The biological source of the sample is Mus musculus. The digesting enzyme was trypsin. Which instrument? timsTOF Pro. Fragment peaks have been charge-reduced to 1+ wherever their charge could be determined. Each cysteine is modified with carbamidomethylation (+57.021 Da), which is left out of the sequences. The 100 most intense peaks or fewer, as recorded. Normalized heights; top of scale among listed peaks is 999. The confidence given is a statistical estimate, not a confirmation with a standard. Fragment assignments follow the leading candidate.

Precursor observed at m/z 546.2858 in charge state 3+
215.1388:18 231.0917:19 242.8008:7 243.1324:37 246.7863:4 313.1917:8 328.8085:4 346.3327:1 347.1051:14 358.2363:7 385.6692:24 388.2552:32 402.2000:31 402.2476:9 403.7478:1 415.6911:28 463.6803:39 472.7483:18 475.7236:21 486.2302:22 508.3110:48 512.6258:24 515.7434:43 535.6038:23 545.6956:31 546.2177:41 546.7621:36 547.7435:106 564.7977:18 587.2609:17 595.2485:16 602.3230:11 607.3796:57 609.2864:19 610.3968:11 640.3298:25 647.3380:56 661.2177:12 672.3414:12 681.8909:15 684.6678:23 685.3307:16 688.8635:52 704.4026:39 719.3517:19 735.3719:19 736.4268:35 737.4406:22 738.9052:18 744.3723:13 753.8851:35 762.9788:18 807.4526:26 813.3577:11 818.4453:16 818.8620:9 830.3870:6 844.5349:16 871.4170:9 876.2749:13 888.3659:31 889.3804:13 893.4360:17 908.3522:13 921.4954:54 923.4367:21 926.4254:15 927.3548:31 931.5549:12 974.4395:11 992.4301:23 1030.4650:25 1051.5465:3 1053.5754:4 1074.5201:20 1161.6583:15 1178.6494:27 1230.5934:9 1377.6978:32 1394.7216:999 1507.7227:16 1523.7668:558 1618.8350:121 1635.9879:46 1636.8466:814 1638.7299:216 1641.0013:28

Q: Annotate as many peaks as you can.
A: 508.3110: y3 +K[hydroxyisobutyryl]FK, 607.3796: y4 +V, 736.4268: y5 +E, 807.4526: y6 +A, 921.4954: y7 +N, 1178.6494: y9 +KE, 647.3380: y10 2+ +D, 1394.7216: y11 +T, 1523.7668: y12 +E, 243.1324: b2 +IE, 830.3870: b7, 415.6911: b7 2+, 1030.4650: b9 +AE, 515.7434: b9 2+, 672.3414: b11 2+ +VK[hydroxyisobutyryl], 1377.6978: y11-NH3, 688.8635: y11-H2O 2+, 813.3577: b7-NH3, 215.1388: a2, 1636.8466: parent

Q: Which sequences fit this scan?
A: IETDKENAEVK[hydroxyisobutyryl]FK
Certainty: strong